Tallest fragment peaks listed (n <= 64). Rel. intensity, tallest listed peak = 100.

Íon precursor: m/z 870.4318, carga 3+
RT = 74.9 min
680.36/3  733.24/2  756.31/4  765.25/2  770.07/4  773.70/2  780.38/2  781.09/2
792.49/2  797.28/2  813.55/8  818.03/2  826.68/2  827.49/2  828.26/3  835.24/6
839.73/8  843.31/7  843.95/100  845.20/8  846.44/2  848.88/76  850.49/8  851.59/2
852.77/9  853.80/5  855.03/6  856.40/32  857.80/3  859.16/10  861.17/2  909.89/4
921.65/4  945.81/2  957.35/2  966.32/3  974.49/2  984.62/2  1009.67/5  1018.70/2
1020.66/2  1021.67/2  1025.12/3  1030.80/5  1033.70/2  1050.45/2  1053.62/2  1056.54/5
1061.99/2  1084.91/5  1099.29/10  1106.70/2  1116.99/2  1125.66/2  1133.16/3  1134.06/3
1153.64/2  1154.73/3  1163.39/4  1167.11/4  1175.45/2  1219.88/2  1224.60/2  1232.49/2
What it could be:
1. K(carb)IQHELEEAEERADIAESQVNK - 65%
2. (carb)-KIQHELEEAEERADIAESQVNK - 10%
3. (carb)-KLQHELEEAEERADIAESQVNK - 10%
Explained peaks (top candidate):
1099.29 y19^2
852.77 b14-H2O^2 or b14-NH3^2
1056.54 y10-H2O
680.36 y12^2
792.49 b6

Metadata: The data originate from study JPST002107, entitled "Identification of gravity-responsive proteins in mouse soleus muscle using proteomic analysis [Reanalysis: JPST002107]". The origin of the sample is Mus musculus. The sample: strain: C57BL/6J; material: soleus muscle; treatment: hindlimb unloading. The proteins had been digested by trypsin. The peptides were measured on LTQ Orbitrap Elite. Fragment m/z values are accurate only to about 0.5.